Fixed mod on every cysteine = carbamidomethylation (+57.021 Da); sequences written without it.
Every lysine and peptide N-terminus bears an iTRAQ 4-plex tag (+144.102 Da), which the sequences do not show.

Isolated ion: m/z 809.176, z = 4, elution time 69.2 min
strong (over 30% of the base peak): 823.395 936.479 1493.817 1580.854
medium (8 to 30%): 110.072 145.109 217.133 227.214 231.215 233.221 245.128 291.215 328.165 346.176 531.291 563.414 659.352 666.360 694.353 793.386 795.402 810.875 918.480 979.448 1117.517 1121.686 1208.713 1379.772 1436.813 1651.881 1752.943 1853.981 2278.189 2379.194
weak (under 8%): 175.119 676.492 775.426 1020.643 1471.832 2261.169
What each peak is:
* 291.215 = y1 +K
* 563.414 = y2 +K
* 676.492 = y3 +L
* 1020.643 = y6 +NTE
* 1121.686 = y7 +T
* 1208.713 = y8 +S
* 1379.772 = y10 +GN
* 1436.813 = y11 +G
* 1493.817 = y12 +G
* 1580.854 = y13 +S
* 1651.881 = y14 +A
* 1752.943 = y15 +T
* 1853.981 = y16 +T
* 531.291 = b4
* 694.353 = b5 +Y
* 823.395 = b6 +E
* 936.479 = b7 +I
* 918.480 = b7-H2O
* 666.360 = a5
* 795.402 = a6
* 217.133 = internal-PF-CO
* 245.128 = internal-PF
* 328.165 = internal-PFT-H2O
* 346.176 = internal-PFT
* 145.109 = intact tag
Assignment: IESGYEIPFTVTTASGGGNSTNTELKK
ID confidence: 99%
Alternative assignments: -
Modified residues: only the fixed ones
Calculated mass: 3232.6829 Da
Bonds covered: 17 of 26
Source protein: Type IV pilus biogenesis and competence protein PilQ (pilQ, Q5FAD2)
Neutral mass: 3232.675 Da
Stretches of unproven order: I1-G4, P8-V11, G18-N19, N22-E24

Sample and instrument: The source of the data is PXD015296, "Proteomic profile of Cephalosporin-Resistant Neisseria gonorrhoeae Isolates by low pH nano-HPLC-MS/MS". Sample source (organism): Neisseria gonorrhoeae. The study compares the whole-cell proteomes of three extended-spectrum cephalosporin-resistant Neisseria gonorrhoeae clinical isolates with the susceptible reference strain ATCC 49226 to explore resistance mechanisms. All four strains were labelled with iTRAQ 4plex, mixed, and fractionated by high-pH reversed-phase chromatography before low-pH nano-LC-MS/MS. Conditions of this sample: material: cells; medium: GC agar; time: 20 h growth; extract: whole-cell lysate, tryptic peptides; itraq channels: reference strain ATCC 49226 (114) and three cephalosporin-resistant clinical isolates (115, 116, 117). Protein digestion was performed with trypsin. MS/MS acquired on Q Exactive.